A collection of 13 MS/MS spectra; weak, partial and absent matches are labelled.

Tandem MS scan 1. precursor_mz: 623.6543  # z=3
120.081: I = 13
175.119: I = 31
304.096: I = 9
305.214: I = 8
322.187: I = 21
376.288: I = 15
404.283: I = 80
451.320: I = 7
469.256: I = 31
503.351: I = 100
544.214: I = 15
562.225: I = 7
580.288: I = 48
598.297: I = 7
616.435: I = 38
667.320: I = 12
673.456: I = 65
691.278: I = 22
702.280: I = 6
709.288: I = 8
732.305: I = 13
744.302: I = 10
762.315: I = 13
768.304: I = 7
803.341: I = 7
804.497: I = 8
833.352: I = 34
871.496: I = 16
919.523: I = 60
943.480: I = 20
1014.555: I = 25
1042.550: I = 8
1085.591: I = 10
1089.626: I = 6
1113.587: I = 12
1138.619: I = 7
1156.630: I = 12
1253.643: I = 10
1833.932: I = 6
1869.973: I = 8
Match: (tmtpro)-VVIGMDVAASEFFR with an aluminium ion in place of three protons (+23.958 Da) (unlocalised) - highly likely, 90%
Matched peaks: imm F = 120.081, y1 = 175.119, int. GMD = 304.096, intact tag = 305.214, y2 = 322.187, a1 = 376.288, b1 = 404.283, y3 = 469.256, b2 = 503.351, b3 = 616.435, b4 = 673.456, y5-H2O = 691.278, y5 = 709.288, y6-H2O = 762.315, b5 = 804.497, y7-H2O = 833.352, b6 = 919.523, b8 = 1089.626

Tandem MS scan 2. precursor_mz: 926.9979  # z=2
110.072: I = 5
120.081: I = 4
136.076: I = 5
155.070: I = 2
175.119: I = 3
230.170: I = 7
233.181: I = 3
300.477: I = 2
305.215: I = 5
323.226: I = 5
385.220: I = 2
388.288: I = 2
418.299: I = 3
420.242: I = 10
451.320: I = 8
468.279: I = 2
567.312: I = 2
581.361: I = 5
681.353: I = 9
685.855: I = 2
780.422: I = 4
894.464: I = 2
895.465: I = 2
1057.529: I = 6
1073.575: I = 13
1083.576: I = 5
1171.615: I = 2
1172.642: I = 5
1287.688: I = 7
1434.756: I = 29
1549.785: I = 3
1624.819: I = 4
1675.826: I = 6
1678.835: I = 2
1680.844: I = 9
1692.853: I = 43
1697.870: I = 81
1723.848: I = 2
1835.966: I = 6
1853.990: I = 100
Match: (tmtpro)-DFNVGGYIQAVLD(-h2o)R - highly likely, 85%
Matched peaks: imm F = 120.081, imm Y = 136.076, y1 = 175.119, intact tag = 305.215, y3 = 385.220, b1 = 420.242, b2 = 567.312, b3 = 681.353, b4 = 780.422, b6 = 894.464, b7 = 1057.529, y10 = 1073.575, y11 = 1172.642

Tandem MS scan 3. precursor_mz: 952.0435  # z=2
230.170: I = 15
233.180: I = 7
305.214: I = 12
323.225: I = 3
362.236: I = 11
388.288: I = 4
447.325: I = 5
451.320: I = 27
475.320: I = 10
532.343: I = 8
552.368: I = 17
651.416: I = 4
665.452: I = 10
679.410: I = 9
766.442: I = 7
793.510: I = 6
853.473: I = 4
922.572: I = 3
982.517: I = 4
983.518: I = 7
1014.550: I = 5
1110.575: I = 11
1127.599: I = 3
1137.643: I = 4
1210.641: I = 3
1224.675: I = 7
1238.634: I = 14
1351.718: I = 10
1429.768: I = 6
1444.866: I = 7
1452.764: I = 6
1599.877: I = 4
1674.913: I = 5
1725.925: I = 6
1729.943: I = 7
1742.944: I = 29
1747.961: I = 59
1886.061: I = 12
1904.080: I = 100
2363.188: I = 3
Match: (tmtpro)-GLGFSSEQQLTK(tmtpro) - almost certain, 99%
Matched peaks: intact tag = 305.214, b1 = 362.236, a2 = 447.325, y1 = 451.320, b2 = 475.320, b3 = 532.343, y2 = 552.368, a4 = 651.416, y3 = 665.452, b4 = 679.410, b5 = 766.442, y4 = 793.510, b6 = 853.473, b7 = 982.517, b8 = 1110.575, y7 = 1137.643, a9 = 1210.641, y8 = 1224.675, b9 = 1238.634, b10 = 1351.718, b11 = 1452.764

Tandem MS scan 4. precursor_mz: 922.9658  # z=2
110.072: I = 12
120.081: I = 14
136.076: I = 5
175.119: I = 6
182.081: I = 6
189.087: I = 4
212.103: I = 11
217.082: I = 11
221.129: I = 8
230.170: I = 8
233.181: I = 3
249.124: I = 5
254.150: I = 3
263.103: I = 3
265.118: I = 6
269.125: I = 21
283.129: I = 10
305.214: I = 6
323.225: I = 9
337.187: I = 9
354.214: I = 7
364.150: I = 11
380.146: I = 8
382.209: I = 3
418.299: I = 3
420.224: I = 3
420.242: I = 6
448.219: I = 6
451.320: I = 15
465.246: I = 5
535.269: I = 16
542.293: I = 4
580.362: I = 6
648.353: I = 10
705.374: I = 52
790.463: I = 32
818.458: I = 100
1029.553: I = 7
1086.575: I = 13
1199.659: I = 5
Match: (tmtpro)-DDLGLPNGLTFDTY - almost certain, 99%
Matched peaks: imm F = 120.081, imm Y = 136.076, y1 = 182.081, int. DT-CO = 189.087, int. PN = 212.103, int. DT = 217.082, int. TF-CO = 221.129, int. TF = 249.124, int. FD = 263.103, y2-H2O = 265.118, int. PNG = 269.125, y2 = 283.129, intact tag = 305.214, int. TFD = 364.150, y3-H2O = 380.146, int. GLPN = 382.209, b1 = 420.242, b2 = 535.269, b3 = 648.353, b4 = 705.374, a5 = 790.463, b5 = 818.458, b7 = 1029.553, b8 = 1086.575, b9 = 1199.659

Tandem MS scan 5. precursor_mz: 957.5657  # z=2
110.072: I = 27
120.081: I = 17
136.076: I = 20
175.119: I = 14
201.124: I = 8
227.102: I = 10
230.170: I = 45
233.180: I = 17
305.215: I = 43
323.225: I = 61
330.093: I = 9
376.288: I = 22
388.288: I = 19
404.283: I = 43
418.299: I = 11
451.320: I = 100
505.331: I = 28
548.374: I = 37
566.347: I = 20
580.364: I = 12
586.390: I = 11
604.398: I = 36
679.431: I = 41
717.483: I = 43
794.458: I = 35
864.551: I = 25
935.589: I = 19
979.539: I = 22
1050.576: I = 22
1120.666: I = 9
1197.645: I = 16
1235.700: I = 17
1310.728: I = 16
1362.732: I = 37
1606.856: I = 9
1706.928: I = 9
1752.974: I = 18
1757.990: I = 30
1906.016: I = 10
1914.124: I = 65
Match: (tmtpro)-VTVLFAGQN(deam)IDK(tmtpro) - almost certain, 99%
Matched peaks: imm F = 120.081, int. TV = 201.124, intact tag = 305.215, a1 = 376.288, b1 = 404.283, y1 = 451.320, b2 = 505.331, y2 = 566.347, b3-H2O = 586.390, b3 = 604.398, y3 = 679.431, b4 = 717.483, y4 = 794.458, b5 = 864.551, b6 = 935.589, y6 = 979.539, y7 = 1050.576, b8 = 1120.666, y8 = 1197.645, b9 = 1235.700, y9 = 1310.728, precursor = 1914.124

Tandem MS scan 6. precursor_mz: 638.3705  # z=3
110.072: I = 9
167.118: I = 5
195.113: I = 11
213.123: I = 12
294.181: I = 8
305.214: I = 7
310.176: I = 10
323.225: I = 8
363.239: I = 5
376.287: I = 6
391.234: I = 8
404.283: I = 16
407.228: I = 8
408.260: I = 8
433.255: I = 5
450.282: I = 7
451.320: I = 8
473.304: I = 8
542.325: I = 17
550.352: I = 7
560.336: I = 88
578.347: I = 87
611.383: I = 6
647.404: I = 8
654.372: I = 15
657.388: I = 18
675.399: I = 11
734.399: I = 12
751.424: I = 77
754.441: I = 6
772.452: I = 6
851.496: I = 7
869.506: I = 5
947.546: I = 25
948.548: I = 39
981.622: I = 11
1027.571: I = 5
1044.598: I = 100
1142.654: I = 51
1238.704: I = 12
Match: (tmtpro)-VSSPPPPPVPPVRPW - almost certain, 99%
Matched peaks: int. PP-CO = 167.118, int. PP = 195.113, int. PPV = 294.181, intact tag = 305.214, a1 = 376.287, int. PPPV = 391.234, b1 = 404.283, int. PPVR = 450.282, b2-H2O = 473.304, a3 = 550.352, b3-H2O = 560.336, b3 = 578.347, a4 = 647.404, y5 = 654.372, b4-H2O = 657.388, b4 = 675.399, y6-NH3 = 734.399, y6 = 751.424, b5-H2O = 754.441, b5 = 772.452, b6-H2O = 851.496, b6 = 869.506, y8 = 947.546, b7-H2O = 948.548, y9-NH3 = 1027.571, y9 = 1044.598, y11 = 1238.704

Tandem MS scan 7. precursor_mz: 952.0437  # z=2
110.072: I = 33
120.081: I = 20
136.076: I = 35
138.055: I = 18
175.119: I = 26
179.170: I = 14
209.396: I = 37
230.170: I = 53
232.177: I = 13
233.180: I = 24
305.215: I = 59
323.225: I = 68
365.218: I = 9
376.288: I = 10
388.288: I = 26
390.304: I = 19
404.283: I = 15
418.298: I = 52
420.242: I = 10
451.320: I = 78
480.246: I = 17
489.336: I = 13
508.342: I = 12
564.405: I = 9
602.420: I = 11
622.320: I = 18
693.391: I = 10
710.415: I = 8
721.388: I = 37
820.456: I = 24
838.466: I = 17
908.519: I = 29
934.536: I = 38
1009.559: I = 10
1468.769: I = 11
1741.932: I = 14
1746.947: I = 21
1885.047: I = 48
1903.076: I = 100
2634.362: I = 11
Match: (tmtpro)-IALYETPTGW(ox)K(tmtpro) - more likely than not, 75%
Matched peaks: imm Y = 136.076, intact tag = 305.215, a1 = 390.304, b1 = 418.298, y1 = 451.320, b2 = 489.336, b3 = 602.420, y3-NH3 = 693.391, y3 = 710.415, y5 = 908.519, y6 = 1009.559, y10-NH3 = 1468.769, precursor = 1903.076

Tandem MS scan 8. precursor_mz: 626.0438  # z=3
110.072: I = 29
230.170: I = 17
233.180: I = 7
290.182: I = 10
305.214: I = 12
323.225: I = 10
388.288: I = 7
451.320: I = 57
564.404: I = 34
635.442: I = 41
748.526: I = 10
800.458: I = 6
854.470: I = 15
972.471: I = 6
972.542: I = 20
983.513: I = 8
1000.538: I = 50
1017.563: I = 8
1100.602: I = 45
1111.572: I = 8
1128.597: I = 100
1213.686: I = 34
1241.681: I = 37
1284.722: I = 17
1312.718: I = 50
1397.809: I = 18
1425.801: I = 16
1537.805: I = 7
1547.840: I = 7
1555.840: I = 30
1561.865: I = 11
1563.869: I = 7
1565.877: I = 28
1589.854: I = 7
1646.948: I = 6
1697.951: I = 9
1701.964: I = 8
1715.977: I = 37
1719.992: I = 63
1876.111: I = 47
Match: (tmtpro)-RLD(-h2o)EAEQIALK(tmtpro) - about even, 50%; else (tmtpro)-RLDE(-h2o)AEQIALK(tmtpro) - less likely, 20%; else (tmtpro)-RLDE(-h2o)AEQLALK(tmtpro) - less likely, 20%
Matched peaks (best match): intact tag = 305.214, y1 = 451.320, y2 = 564.404, y3 = 635.442, y4 = 748.526, b4 = 800.458, b5-NH3 = 854.470, a6 = 972.542, b6-NH3 = 983.513, b6 = 1000.538, a7 = 1100.602, b7-NH3 = 1111.572, b7 = 1128.597, a8 = 1213.686, b8 = 1241.681, y9-H2O = 1284.722, b9 = 1312.718, y10-H2O = 1397.809, b10 = 1425.801, precursor = 1876.111

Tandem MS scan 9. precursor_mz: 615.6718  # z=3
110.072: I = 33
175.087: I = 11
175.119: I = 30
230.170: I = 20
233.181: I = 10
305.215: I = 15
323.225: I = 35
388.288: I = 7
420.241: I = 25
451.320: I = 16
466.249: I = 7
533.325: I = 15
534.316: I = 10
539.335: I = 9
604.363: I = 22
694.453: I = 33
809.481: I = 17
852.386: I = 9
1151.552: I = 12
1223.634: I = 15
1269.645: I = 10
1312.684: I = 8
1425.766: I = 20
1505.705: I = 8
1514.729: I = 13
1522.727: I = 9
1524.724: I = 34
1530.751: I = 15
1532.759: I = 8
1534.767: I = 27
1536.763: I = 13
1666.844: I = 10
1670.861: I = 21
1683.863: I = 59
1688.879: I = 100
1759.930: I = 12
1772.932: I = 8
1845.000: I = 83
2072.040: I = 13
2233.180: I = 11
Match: (tmtpro)-DIAW(ox)TEDSK(tmtpro)R - more likely than not, 70%
Matched peaks: y1 = 175.119, intact tag = 305.215, b1 = 420.241, b2 = 533.325, b3 = 604.363, y3 = 694.453, y4 = 809.481, b7 = 1151.552, y7-H2O = 1223.634, y8 = 1312.684, y9 = 1425.766, precursor = 1845.000

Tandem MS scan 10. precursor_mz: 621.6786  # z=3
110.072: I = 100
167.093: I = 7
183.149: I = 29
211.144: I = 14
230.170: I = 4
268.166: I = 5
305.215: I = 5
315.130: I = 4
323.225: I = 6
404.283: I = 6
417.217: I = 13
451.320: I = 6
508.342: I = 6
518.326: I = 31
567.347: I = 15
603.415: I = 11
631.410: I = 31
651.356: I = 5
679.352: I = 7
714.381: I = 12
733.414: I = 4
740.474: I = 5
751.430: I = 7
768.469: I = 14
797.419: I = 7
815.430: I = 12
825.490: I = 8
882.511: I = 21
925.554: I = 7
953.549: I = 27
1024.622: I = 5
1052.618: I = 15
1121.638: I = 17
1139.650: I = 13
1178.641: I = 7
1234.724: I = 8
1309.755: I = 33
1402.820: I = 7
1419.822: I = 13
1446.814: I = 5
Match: (tmtpro)-VNIHGGAVSLGHPIGM - almost certain, 99%
Matched peaks: imm H = 110.072, int. PI-CO = 183.149, int. PI = 211.144, int. PIG = 268.166, intact tag = 305.215, b1 = 404.283, y4 = 417.217, b2 = 518.326, a3 = 603.415, b3 = 631.410, a4 = 740.474, b4 = 768.469, b5 = 825.490, b6 = 882.511, a7 = 925.554, b7 = 953.549, a8 = 1024.622, b8 = 1052.618, b9-H2O = 1121.638, b9 = 1139.650, b10-H2O = 1234.724, b11 = 1309.755, b12 = 1446.814

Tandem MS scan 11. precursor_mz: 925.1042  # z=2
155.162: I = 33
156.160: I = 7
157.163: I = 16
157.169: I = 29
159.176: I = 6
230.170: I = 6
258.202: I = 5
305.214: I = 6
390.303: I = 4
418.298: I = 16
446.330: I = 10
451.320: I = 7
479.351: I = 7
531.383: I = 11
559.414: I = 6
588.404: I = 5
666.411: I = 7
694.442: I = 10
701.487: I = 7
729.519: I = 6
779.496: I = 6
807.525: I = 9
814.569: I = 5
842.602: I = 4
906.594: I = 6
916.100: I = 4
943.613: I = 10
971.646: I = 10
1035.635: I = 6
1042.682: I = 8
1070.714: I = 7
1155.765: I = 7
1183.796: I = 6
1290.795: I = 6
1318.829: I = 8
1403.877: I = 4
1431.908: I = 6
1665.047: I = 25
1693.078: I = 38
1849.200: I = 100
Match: unknown

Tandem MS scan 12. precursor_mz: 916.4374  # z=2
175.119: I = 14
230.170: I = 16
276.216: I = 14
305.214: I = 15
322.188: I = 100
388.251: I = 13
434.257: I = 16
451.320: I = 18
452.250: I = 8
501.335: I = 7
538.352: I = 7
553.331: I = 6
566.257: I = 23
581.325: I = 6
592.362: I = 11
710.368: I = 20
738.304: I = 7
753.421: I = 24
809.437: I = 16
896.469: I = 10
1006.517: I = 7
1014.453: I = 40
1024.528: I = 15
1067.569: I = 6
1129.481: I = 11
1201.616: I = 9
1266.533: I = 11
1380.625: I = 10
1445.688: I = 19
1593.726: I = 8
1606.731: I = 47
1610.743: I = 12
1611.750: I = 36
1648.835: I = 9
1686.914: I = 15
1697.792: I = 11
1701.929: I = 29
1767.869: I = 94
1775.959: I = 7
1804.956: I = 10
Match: (tmtpro)-M(ox)LHDYIGDEDFR via the M+1 peak - almost certain, 99%
Matched peaks: y1 = 175.119, intact tag = 305.214, y2 = 322.188, b1 = 452.250, b2-CH4SO = 501.335, y4 = 566.257, y6 = 738.304, b4-CH4SO = 753.421, y8 = 1014.453, y9 = 1129.481, b8-CH4SO = 1201.616, y10 = 1266.533, b10-CH4SO = 1445.688

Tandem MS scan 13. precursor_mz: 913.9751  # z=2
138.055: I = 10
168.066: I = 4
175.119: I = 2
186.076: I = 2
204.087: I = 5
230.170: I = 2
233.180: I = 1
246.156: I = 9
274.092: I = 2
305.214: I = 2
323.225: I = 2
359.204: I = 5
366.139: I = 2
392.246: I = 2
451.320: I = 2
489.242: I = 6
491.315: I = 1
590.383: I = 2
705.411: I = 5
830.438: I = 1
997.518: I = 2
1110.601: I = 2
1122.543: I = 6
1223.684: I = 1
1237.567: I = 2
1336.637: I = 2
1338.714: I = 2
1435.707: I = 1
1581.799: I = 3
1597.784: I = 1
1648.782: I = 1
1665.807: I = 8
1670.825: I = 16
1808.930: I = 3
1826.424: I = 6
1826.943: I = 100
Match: (tmtpro)-SVVDYELIDQDAR - almost certain, 99%
Matched peaks: y1 = 175.119, y2 = 246.156, intact tag = 305.214, b1 = 392.246, y4 = 489.242, b2 = 491.315, b3 = 590.383, b4 = 705.411, y7 = 830.438, b6 = 997.518, b7 = 1110.601, y9 = 1122.543, b8 = 1223.684, y10 = 1237.567, y11 = 1336.637, b9 = 1338.714, y12 = 1435.707, b11 = 1581.799, precursor = 1826.943

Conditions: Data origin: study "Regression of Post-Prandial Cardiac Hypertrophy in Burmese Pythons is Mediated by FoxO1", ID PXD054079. Organism of origin: Python bivittatus. Digestion was done with trypsin. The peptides were measured on Q Exactive HF-X. Fragments with a clear isotope pattern were recalculated as singly charged ions.